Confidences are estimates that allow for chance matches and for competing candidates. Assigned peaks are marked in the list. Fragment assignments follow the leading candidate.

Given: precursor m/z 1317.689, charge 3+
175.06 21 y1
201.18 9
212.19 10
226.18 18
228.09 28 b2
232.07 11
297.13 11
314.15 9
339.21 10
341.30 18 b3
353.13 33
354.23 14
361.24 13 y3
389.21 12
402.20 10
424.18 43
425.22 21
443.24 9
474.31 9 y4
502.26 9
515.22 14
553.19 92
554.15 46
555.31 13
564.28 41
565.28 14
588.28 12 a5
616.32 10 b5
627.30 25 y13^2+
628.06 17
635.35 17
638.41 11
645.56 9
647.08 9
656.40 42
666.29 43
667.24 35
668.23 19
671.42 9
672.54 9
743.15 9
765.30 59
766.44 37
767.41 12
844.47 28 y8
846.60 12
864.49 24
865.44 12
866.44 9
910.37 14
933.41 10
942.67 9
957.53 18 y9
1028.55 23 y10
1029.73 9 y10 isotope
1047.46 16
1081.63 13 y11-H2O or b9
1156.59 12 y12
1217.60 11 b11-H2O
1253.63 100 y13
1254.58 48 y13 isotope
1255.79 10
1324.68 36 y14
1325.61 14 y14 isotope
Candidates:
1) LNLFQLSAH[Carbamidomethyl]PGIVQEGYDETDEIAPGAALGSLLLSVR (very low, 35%)
Measured neutral mass: 3950.045 Da

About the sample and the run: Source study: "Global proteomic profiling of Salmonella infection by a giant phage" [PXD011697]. Material from Salmonella phage SPN3US was analysed. Conditions of this sample: material: cells; medium: M9CA medium with glucose. The proteins underwent trypsin digestion. Mass spectrometer used: Orbitrap Fusion Lumos. Low-resolution MS/MS; allow 0.5 m/z on fragment masses.